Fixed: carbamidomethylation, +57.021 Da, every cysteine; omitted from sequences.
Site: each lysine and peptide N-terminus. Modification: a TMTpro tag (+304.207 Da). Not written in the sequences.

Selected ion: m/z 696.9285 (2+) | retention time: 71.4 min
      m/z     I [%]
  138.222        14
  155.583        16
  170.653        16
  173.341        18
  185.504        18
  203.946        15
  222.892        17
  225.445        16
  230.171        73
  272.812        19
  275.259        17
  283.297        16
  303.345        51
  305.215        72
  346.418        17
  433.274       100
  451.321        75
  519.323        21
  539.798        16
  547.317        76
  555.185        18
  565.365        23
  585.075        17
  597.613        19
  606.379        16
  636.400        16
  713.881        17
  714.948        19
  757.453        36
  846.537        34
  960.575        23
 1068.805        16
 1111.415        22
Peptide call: QNPLANK
Match probability: 95%
Precursor error: +3.1 ppm
Explained intensity: 50%
Cleavages seen: 5 of 6
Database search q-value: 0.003
From protein: Dehydrogenase/reductase SDR family member 4 (Dhrs4, Q8VID1)
Position in protein: 28-34
Protein's organism: Rattus norvegicus
Peak annotations: 305.22 -> whole tag, 433.27 -> b1+, 451.32 -> y1+, 519.32 -> a2+, 547.32 -> b2+, 565.37 -> y2+, 636.40 -> y3+, 757.45 -> b4+, 846.54 -> y5+, 960.58 -> y6+

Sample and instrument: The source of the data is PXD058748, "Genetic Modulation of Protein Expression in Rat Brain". Sample origin: Rattus norvegicus. Conditions of this sample: material: whole brain. Peptides were generated by digestion with trypsin. Data were collected with HCD fragmentation on Orbitrap Fusion.